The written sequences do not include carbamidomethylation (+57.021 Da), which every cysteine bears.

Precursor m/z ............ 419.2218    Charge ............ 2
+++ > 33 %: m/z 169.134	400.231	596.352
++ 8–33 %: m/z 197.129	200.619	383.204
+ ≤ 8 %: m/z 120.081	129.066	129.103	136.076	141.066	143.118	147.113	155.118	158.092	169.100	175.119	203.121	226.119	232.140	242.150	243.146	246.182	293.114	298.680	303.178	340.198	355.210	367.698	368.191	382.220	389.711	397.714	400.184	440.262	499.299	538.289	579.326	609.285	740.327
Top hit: ADIYEVK
Probability correct: 0.40
Other contenders: none in contention
Measured neutral mass: 836.429 Da
Peak labels: y1-18 at 129.103; Y immonium at 136.076; y1 at 147.113; y2 at 246.182; y4 at 538.289

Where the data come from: The sample comes from Moorella thermoacetica ATCC 39073. Sample details: strain: ATCC 39073. Enzyme used for proteolysis: trypsin. Recorded with HCD fragmentation (instrument: Orbitrap Fusion Lumos).